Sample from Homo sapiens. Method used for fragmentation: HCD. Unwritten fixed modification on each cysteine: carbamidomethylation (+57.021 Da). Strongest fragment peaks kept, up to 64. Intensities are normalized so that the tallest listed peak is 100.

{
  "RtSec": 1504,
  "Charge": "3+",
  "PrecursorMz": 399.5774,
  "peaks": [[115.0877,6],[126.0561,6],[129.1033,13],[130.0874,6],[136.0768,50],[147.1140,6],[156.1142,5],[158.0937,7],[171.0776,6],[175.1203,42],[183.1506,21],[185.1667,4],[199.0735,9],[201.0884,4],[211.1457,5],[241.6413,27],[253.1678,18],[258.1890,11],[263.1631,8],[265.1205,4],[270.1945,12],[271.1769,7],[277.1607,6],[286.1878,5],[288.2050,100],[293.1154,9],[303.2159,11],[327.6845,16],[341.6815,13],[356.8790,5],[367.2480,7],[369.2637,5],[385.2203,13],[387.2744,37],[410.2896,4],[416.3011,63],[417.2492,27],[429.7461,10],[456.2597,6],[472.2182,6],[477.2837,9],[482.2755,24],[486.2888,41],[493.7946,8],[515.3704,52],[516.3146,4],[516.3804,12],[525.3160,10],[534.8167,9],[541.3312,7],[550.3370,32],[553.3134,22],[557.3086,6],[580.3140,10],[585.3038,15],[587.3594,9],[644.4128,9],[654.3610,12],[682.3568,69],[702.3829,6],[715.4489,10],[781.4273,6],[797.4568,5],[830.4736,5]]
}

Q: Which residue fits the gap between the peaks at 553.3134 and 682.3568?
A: The residue matching the gap of 129.0434 is glutamate (E), residue mass 129.0426.

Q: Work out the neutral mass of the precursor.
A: With 1.00728 as the proton mass, (m/z − 1.00728) × 3 = 1195.710 Da.

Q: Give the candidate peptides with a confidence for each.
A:
- PLRDAEVLRK [confident]

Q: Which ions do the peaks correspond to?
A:
  129.1033 y1-18
  130.0874 y1-17
  147.1140 y1
  175.1203 b3-18(2+)
  183.1506 a2
  201.0884 int. AE
  211.1457 b2
  241.6413 b4(2+)
  258.1890 y4(2+)
  270.1945 int. LR
  277.1607 b5(2+)
  286.1878 y2-17
  303.2159 y2
  341.6815 b6(2+)
  367.2480 b3
  369.2637 int. VLR
  385.2203 int. LRD
  416.3011 y3
  456.2597 int. LRDA
  472.2182 int. RDAE
  482.2755 b4
  493.7946 y8(2+)
  515.3704 y4
  525.3160 a5
  541.3312 y9-18(2+)
  550.3370 y9(2+)
  553.3134 b5
  644.4128 y5
  654.3610 a6
  682.3568 b6
  715.4489 y6
  781.4273 b7
  830.4736 y7

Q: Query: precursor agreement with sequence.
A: The deviation from the calculated m/z of 399.5752 is +5.6 ppm.

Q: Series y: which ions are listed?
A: y1, y2, y3, y4, y5, y6, y7, y8 and y9.